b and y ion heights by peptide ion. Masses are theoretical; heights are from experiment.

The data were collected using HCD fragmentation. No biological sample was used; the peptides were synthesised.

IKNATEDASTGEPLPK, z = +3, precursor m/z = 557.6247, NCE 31
147.113[163] y1
227.655[49] y4²⁺
242.186[161] b2
244.166[819] y2
371.211[132] y7²⁺
386.695[360] b7²⁺
414.727[37] y8²⁺
422.214[68] b8²⁺
427.266[46] b4
454.302[553] y4
465.730[44] b9²⁺
507.759[50] y10²⁺
583.345[93] y5
640.366[999] y6
657.357[104] b6
741.414[726] y7
772.384[364] b7
779.391[89] y15²⁺
828.446[486] y8
843.421[232] b8
899.483[70] y9
930.453[71] b9
1014.510[53] y10

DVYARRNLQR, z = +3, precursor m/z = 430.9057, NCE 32
175.119[137] y1
208.634[2] y3²⁺
215.103[70] b2
303.178[24] y2
343.706[43] y5²⁺
378.166[7] b3
381.206[43] b6²⁺
416.262[38] y3
421.757[9] y6²⁺
438.228[27] b7²⁺
457.276[33] y7²⁺
494.770[13] b8²⁺
530.305[999] y4
538.807[90] y8²⁺
558.799[44] b9²⁺
588.341[3] y9²⁺
605.304[4] b5
686.406[1] y5

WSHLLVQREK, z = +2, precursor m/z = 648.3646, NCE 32
147.113[89] y1
274.119[40] b2
276.155[21] y2
411.178[431] b3
432.257[67] y3
443.279[19] y7²⁺
510.791[27] b8²⁺
511.809[928] y8²⁺
524.262[189] b4
555.325[374] y9²⁺
560.315[217] y4
575.312[61] b9²⁺
637.346[105] b5
659.383[463] y5
736.414[52] b6
772.468[999] y6
864.473[19] b7
885.552[652] y7
1022.611[136] y8
1109.643[51] y9
1149.616[15] b9

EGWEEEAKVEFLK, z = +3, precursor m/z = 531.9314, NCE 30
147.113[409] y1
187.071[49] b2
260.197[93] y2
382.239[62] y6²⁺
407.265[111] y3
417.758[217] y7²⁺
482.279[192] y8²⁺
536.308[189] y4
546.800[783] y9²⁺
611.322[999] y10²⁺
635.376[187] y5
704.361[225] y11²⁺
732.872[235] y12²⁺
763.471[86] y6
834.508[95] y7
963.551[68] y8

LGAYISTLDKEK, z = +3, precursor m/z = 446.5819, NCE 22
147.113[25] y1
171.113[112] b2
242.150[35] b3
316.684[15] y5²⁺
367.208[10] y6²⁺
404.250[19] y3
405.213[34] b4
410.724[26] y7²⁺
467.266[70] y8²⁺
519.277[42] y4
548.798[145] y9²⁺
584.316[318] y10²⁺
612.827[999] y11²⁺
632.361[30] y5
706.377[16] b7
733.409[27] y6
820.441[52] y7
933.525[16] y8

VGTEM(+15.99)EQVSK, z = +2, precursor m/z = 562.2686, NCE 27
147.113[268] y1
157.097[336] b2
234.145[936] y2
258.145[204] b3
333.213[346] y3
369.179[188] y6²⁺
387.187[86] b4
433.700[146] y7²⁺
461.272[175] y4
484.224[933] y8²⁺
512.734[470] y9²⁺
534.223[49] b5
590.314[324] y5
663.265[43] b6
737.350[735] y6
791.324[166] b7
866.392[531] y7
890.392[162] b8
967.440[406] y8
977.424[49] b9
1024.462[999] y9

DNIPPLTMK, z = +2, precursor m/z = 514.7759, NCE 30
147.113[88] y1
230.077[804] b2
278.153[6] y2
343.161[48] b3
343.699[68] y6²⁺
379.201[32] y3
589.338[153] y5
686.391[999] y6